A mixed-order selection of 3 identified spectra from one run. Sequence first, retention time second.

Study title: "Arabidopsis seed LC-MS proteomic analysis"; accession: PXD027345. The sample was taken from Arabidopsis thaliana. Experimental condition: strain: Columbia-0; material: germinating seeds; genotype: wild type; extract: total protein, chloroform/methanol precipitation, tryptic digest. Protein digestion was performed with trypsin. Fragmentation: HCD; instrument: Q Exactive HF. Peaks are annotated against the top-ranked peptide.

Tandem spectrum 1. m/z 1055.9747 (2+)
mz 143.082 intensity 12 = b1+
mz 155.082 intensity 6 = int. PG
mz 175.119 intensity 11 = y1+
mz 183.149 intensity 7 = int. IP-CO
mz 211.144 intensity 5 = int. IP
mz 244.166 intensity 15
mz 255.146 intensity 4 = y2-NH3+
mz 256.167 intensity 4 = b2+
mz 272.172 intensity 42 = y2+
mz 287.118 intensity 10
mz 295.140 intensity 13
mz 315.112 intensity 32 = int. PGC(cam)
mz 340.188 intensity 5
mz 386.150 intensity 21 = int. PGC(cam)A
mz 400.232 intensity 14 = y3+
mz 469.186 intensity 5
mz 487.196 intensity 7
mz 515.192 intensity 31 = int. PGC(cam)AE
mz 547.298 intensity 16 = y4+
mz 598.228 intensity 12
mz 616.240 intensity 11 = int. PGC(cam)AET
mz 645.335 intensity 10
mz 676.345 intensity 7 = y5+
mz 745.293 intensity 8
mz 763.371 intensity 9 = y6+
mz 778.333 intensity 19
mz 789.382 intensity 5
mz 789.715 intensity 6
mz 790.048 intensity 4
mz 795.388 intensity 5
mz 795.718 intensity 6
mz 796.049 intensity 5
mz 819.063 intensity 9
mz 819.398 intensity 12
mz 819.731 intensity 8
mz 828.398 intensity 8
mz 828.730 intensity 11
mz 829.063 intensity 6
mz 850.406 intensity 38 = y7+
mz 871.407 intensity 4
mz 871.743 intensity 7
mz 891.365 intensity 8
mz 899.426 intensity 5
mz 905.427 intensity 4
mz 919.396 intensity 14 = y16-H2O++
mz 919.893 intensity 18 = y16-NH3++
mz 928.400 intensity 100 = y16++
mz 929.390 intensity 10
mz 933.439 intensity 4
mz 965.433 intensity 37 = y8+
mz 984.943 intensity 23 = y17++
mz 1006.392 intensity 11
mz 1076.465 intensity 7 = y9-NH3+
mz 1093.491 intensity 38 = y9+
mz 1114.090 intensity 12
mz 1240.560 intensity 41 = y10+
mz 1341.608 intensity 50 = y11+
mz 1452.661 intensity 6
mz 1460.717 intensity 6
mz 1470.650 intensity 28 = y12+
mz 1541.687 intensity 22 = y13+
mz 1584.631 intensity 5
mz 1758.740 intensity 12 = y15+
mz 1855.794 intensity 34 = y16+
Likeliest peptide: (carb)-VIPGC(cam)AETFQDSSEFQPR, probability 85%; another sequence or form, probability 15%
RT: 45.9 min

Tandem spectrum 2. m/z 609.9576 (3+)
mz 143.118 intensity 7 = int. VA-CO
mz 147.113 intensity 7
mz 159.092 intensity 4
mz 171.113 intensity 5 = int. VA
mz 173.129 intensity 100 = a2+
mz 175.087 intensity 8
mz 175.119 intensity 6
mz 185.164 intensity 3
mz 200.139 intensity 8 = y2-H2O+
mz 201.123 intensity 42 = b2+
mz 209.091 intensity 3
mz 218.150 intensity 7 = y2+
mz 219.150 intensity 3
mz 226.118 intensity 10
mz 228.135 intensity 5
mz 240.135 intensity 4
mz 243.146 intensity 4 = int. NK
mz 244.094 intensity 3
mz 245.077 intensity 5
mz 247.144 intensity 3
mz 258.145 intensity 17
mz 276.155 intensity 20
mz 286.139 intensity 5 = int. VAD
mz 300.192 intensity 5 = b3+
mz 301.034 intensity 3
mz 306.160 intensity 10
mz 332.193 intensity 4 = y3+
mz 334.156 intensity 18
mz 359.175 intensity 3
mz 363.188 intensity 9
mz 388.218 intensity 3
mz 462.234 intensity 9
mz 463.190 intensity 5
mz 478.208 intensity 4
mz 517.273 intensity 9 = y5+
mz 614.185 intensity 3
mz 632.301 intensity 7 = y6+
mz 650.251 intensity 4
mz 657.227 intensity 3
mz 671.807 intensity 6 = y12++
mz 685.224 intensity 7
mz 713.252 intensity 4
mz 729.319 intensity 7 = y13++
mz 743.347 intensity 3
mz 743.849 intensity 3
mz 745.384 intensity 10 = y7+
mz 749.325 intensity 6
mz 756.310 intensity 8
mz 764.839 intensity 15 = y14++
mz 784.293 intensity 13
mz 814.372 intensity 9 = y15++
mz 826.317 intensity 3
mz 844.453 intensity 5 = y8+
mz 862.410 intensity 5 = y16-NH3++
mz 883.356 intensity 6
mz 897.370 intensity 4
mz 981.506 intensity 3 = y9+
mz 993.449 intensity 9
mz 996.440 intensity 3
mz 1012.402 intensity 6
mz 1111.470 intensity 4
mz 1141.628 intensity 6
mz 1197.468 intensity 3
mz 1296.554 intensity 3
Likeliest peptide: SLVADMDDHVLN(deam)GQNKA, probability 99%
RT: 30.3 min

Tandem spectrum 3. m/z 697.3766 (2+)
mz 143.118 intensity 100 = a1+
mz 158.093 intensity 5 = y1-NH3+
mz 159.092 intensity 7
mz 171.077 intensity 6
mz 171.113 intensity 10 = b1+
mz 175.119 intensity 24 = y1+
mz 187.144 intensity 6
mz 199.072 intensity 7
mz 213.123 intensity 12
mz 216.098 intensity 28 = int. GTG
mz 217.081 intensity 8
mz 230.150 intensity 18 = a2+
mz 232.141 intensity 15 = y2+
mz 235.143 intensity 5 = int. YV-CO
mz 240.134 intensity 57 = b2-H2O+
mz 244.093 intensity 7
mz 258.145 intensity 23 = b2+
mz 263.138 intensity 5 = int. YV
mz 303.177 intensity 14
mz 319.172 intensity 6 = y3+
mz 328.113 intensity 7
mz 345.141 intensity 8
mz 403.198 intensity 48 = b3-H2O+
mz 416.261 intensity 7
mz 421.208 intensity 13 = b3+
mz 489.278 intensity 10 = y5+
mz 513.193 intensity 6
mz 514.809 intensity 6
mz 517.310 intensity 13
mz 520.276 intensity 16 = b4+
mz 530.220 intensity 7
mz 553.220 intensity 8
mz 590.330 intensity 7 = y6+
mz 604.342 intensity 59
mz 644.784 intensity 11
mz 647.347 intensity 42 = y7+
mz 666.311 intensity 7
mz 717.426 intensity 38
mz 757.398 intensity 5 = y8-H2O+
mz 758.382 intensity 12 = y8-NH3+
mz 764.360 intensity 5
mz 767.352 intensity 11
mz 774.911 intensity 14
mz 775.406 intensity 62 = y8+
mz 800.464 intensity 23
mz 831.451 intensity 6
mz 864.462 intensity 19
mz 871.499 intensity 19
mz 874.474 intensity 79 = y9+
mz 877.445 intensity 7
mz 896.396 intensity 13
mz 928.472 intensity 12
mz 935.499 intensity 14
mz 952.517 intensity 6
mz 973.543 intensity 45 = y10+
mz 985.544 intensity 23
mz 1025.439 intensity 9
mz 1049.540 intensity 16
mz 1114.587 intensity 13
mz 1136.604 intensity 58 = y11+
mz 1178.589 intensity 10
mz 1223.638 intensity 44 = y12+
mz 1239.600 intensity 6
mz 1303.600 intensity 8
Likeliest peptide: (cam)-ISYVVQGTGISGR, probability 85%; another sequence or form, probability 15%
RT: 27.5 min